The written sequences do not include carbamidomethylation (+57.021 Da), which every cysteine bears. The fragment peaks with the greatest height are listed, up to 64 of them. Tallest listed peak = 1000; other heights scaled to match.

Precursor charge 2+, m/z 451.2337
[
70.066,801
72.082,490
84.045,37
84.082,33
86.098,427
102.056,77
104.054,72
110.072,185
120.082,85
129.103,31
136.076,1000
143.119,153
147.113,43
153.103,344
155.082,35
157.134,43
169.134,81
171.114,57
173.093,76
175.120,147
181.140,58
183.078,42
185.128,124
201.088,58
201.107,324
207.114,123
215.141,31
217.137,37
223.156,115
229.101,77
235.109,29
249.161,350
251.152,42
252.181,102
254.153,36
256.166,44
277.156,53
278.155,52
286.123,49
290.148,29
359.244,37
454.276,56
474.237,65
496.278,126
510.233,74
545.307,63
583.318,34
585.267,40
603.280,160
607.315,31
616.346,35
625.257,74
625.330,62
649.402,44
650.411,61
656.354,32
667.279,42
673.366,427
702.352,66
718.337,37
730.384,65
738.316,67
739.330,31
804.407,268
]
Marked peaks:
  70.066 P immonium
  84.045 E-H2O immonium
  86.098 L/I immonium
  102.056 E immonium
  104.054 M immonium
  175.120 y1
  201.107 a2
  229.101 b2
  286.123 b3
  359.244 y3
  545.307 y5
  616.346 y6
  673.366 y7
  804.407 y8
Likeliest peptide: PMGAGEALR
Certainty: near certain
Formula: C37H64N12O12S; Theoretical neutral mass: 900.4487 Da; Precursor error: +4.6 ppm; Intensity explained: 36%; Cleavages seen: 6 of 8; Protein's organism: Homo sapiens

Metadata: Material from Homo sapiens was analysed. Recorded for this sample: material: cultured cells; fraction: HILIC fraction 07. The protein sample was treated with trypsin for digestion. The experiment used HCD for fragmentation.